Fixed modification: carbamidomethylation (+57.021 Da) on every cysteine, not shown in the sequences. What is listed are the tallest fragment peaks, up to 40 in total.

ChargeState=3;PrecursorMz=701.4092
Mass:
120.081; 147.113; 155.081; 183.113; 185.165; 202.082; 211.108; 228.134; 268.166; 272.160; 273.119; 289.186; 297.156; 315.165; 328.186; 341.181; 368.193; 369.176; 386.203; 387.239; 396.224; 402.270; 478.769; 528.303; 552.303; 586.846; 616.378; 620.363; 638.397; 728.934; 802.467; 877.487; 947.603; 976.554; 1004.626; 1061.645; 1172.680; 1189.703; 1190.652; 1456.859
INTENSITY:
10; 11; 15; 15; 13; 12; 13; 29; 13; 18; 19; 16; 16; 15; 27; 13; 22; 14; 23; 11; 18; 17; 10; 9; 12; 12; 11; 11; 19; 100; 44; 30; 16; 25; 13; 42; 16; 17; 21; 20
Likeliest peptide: INSAIFPGIQGGPLVHVIAAK (99%)
Formula: C98H160N26O25
Calculated monoisotopic mass: 2101.2048 Da
Error: +0.5 ppm
Backbone bonds with an ion: 13 of 20
Protein: Serine hydroxymethyltransferase (glyA, B9L9J3)
Location: 246-266
Order not fixed by the main ion series: I1-N2, P7-I9, P13-V15, H16-V17
Explained peaks:
120.081 Imm-F
147.113 y1+
155.081 int(PG)
202.082 int(NS)
211.108 b2-NH3+
228.134 b2+
268.166 int(PGI)
272.160 y3-NH3+
273.119 int(NSA)
289.186 y3+
297.156 b3-H2O+
315.165 b3+
368.193 b4-H2O+
369.176 b4-NH3+
386.203 b4+
396.224 int(PGIQ)
402.270 y4+
586.846 y12-NH3++
638.397 y6+
728.934 y15++
802.467 y16++
947.603 y9+
1004.626 y10+
1061.645 y11+
1172.680 y12-NH3+
1189.703 y12+
1456.859 y15+

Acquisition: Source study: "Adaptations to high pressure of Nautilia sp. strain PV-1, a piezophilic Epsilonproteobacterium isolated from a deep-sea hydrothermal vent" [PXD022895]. The sample derives from Nautilia sp. PV-1. The study examines how hydrostatic pressure affects protein expression in a piezophilic, thermophilic, chemolithoautotrophic deep-sea vent bacterium. Cells were grown in a high-pressure continuous culture at high pressure (20 MPa) and low pressure, and in low-pressure batch culture, and compared by label-free spectral-counting proteomics with two biological and two technical replicates. Recorded for this sample: strain: PV-1; material: cells; genome: NZ_CP026530. Peptides were generated by digestion with trypsin. MS instrument: Q Exactive HF.